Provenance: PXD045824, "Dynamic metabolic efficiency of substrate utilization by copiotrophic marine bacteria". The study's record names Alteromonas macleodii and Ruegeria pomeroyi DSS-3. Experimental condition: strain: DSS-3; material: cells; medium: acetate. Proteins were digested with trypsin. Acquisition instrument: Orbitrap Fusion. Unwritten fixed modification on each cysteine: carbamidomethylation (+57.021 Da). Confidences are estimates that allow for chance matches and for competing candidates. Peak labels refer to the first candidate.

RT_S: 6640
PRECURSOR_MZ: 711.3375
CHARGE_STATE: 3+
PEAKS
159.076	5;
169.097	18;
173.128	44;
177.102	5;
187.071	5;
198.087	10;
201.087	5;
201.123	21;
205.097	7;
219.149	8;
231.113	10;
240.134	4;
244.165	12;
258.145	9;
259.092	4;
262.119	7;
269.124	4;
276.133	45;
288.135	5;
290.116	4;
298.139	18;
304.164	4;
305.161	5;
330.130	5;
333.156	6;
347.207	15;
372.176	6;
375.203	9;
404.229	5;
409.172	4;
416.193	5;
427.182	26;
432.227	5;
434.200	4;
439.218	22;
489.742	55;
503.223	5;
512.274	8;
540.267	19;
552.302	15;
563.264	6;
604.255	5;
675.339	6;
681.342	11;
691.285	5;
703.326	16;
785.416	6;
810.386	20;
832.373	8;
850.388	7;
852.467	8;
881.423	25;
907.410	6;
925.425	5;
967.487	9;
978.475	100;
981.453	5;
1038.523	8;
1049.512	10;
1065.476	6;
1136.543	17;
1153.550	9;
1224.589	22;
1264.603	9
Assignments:
y(3): 439.218
y(4): 552.302
y(5): 681.342
y(6): 810.386
y(7): 881.423
y(8): 978.475
y(8)++: 489.742
y(9): 1049.512
y(10): 1136.543
y(12): 1264.603
b(3): 276.133
b(4): 375.203
b(5): 432.227
b(6): 563.264
b(10): 925.425
y(2)-H2O: 258.145
b(8)-H2O: 703.326
b(9)-H2O: 850.388
b(10)-H2O: 907.410
b(12)-H2O: 1065.476
a(4): 347.207
a(5): 404.229
int TG: 159.076
int AP: 169.097
int GF-CO: 177.102
int AE: 201.087
int GF: 205.097
int APA: 240.134
int EE: 259.092
int GFG: 262.119
int VGM: 288.135
int GMT: 290.116
int PAE: 298.139
int GFV: 304.164
int AEE: 330.130
int GFGA: 333.156
int EEL: 372.176
int PAEE: 427.182
int PAEEL: 540.267
Putative peptide: AGFVGMTGFGASAPAEELYEK (prob. 99%)
PTMs: none; Elemental formula: C96H142N22O31S; Monoisotopic mass: 2130.9932 Da; Precursor mass error: -1.2 ppm; Bonds covered: 14 of 20; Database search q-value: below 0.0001; Source protein: Transketolase (tkt, Q5LSA3); Organism: Ruegeria pomeroyi; Measured neutral mass: 2130.991 Da